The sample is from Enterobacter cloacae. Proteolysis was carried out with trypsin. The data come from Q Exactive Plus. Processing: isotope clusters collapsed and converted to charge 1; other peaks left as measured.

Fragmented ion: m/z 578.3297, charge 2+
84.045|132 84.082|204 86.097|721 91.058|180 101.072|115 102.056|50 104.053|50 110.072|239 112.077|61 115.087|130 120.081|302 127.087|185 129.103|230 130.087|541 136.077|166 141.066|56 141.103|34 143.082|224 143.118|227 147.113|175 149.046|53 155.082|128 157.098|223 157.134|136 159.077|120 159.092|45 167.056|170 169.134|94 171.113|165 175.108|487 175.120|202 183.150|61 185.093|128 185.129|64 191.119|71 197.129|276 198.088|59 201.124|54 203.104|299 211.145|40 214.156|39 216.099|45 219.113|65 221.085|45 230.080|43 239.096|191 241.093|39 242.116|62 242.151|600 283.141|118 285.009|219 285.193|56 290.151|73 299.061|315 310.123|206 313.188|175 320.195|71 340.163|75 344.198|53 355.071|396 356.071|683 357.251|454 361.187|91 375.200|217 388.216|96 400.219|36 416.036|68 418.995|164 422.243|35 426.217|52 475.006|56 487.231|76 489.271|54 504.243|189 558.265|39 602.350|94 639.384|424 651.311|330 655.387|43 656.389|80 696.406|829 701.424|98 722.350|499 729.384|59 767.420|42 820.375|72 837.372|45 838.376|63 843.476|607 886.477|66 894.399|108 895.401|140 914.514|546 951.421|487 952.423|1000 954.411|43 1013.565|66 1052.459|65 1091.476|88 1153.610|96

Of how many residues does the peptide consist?
12 residues.

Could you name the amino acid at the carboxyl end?
Lysine, written K.

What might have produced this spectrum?
AAVAFGPGQPLK
Match confidence: 0.99
Could also be: none

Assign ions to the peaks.
84.045,immonium Q-NH3
84.082,immonium K-NH3
86.097,immonium L/I
101.072,immonium Q
115.087,a2
120.081,immonium F
129.103,y1-H2O
130.087,y1-NH3
143.082,b2
147.113,y1
214.156,a3
242.151,b3
283.141,PGQ internal
285.193,a4
313.188,b4
320.195,y6 2+
340.163,GPGQ internal
357.251,y3
422.243,y8 2+
639.384,y6
696.406,y7
843.476,y8
914.514,y9

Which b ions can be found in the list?
b2, b3 and b4.

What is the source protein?
S-(hydroxymethyl)glutathione dehydrogenase (DP202_05225, A0A330GP00), residues 5 to 16 (other genes whose proteins hold it: 10).